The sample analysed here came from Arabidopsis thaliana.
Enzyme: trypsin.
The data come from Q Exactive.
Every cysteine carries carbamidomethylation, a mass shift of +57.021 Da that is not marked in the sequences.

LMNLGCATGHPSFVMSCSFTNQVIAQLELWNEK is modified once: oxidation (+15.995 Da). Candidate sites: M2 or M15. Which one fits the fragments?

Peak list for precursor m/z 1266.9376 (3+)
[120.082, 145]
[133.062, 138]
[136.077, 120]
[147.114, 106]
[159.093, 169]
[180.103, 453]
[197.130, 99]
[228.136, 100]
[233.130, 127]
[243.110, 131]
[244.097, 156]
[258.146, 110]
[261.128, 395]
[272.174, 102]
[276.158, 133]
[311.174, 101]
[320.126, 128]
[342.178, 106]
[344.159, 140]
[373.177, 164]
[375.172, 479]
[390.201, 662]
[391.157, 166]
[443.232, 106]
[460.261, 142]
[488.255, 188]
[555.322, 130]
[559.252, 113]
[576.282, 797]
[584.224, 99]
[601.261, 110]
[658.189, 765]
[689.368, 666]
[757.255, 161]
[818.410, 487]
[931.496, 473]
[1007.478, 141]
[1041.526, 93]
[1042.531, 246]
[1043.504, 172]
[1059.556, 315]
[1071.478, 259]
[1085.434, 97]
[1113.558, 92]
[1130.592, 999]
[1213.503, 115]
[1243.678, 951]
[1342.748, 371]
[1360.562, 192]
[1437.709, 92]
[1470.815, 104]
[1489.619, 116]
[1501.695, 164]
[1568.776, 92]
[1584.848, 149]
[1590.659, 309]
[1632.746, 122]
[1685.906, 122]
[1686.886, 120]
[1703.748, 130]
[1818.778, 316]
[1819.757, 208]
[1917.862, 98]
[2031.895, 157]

The modification is on M2: LM(+15.99)NLGCATGHPSFVMSCSFTNQVIAQLELWNEK. Evidence: b2 at 261.128, b3 at 375.172 and b10 at 1071.478. Fits M2. Does not fit M15.

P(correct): 99%
Marked peaks: 147.114 y1 | 276.158 y2 | 390.201 y3 | 576.282 y4 | 689.368 y5 | 818.410 y6 | 931.496 y7 | 1059.556 y8 | 1130.592 y9 | 1243.678 y10 | 1342.748 y11 | 1470.815 y12 | 1584.848 y13 | 1685.906 y14 | 261.128 b2 | 375.172 b3 | 488.255 b4 | 1071.478 b10 | 1501.695 b14 | 1632.746 b15 | 258.146 y2-H2O | 373.177 y3-NH3 | 559.252 y4-NH3 | 1042.531 y8-NH3 | 1113.558 y9-NH3 | 197.130 b2-CH4SO | 311.174 b3-CH4SO | 1007.478 b10-CH4SO | 1437.709 b14-CH4SO | 460.261 a4 | 228.136 internal NL | 243.110 internal NQ | 244.097 internal NE | 342.178 internal NQV | 344.159 internal TNQ | 120.082 immonium F | 159.093 immonium W